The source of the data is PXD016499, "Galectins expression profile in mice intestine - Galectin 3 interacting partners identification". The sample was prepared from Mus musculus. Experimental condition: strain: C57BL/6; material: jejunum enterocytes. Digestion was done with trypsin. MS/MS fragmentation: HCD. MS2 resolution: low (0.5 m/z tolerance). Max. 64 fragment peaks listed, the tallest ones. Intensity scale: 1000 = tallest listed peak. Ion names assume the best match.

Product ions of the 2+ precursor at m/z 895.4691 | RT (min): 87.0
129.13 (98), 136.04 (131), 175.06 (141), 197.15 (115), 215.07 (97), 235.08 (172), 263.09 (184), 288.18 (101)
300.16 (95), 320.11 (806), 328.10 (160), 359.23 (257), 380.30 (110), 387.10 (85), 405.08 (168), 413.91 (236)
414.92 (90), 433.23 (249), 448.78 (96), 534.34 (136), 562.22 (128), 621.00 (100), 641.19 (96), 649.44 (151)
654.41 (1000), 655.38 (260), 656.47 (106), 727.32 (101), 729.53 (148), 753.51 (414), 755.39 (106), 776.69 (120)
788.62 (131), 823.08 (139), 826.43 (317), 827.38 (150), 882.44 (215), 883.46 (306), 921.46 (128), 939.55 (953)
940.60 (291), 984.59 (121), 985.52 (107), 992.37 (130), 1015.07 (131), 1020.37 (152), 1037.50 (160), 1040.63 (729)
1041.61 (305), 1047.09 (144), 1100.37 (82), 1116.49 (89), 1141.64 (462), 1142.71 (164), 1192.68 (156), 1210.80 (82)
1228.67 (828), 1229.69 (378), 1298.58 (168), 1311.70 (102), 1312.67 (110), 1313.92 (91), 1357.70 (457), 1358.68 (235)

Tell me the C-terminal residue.
Arginine (R)

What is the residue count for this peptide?
17 residues.

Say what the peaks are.
175.06 = y1, 288.18 = y2, 359.23 = y3, 654.41 = y6, 753.51 = y7, 882.44 = y8, 939.55 = y9, 1040.63 = y10, 1141.64 = y11, 1228.67 = y12, 1357.70 = y13, 263.09 = b2, 320.11 = b3, 433.23 = b4, 562.22 = b5, 1037.50 = b10, 235.08 = a2, 655.38 = y6 M+1, 940.60 = y9 M+1, 1041.61 = y10 M+1, 1142.71 = y11 M+1, 1229.69 = y12 M+1, 1358.68 = y13 M+1

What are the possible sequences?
{"DFGLESTTGEVPVVAIR": "99%"}

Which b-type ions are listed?
b2, b3, b4, b5 and b10.